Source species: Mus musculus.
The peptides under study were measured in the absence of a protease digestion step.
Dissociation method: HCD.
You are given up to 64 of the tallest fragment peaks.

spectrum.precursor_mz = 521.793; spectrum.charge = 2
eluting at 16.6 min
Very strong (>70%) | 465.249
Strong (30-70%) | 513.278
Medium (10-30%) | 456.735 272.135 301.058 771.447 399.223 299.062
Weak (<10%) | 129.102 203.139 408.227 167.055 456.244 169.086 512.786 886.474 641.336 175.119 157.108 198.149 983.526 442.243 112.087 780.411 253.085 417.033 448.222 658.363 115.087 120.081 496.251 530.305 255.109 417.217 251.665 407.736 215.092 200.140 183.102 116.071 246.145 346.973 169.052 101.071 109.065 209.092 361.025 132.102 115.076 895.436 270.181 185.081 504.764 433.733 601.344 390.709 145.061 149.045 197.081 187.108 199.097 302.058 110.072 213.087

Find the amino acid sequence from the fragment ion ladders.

The precursor m/z of 521.793 at charge 2+ translates to a neutral mass of 1041.571 Da.

The y ions, taken from the C-terminus, build up from water plus a proton (19.018):
y1 132.102: +113.084 = L/I
y2 246.145: +114.043 = N
y4 530.305: +284.160 = maybe Q + R; order not shown
y5 601.344: +71.039 = A
y7 771.447: +170.103 = maybe A + V, or G + L/I; order not shown
y8 886.474: +115.027 = D
Remaining mass between the last y ion and MH+: 156.10 = R

b series, N-terminal residue first, counted from a proton (1.007):
b2 272.135: +271.128 = maybe D + R; order not shown
b4 442.243: +170.108 = maybe A + V, or G + L/I; order not shown
b5 513.278: +71.035 = A
b6 641.336: +128.058 = Q
MH+ minus water minus the last b ion: 383.23 = an unassigned stretch

Between the cleavages of b 641.336 and y 246.145, by the precursor mass: 156.10 = R

Together the steps give RD<170.108>AQRNL, with each open stretch written as its mass. L = Leu or Ile.

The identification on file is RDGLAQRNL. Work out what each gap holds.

170.108: GL, 170.106 by calculation
The peptide's calculated mass is 1041.568 Da.

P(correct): 99%
Annotated peaks: {"101.071": "imm(Q)", "112.087": "imm(R-NH3)", "132.102": "y1", "246.145": "y2", "255.109": "b2-NH3", "272.135": "b2", "390.709": "b7-NH3 2+", "399.223": "b7 2+", "442.243": "b4", "456.244": "b8 2+", "496.251": "b5-NH3", "512.786": "precursor-H2O 2+", "513.278": "b5", "530.305": "y4", "601.344": "y5", "641.336": "b6", "771.447": "y7", "780.411": "b7-NH3", "886.474": "y8"}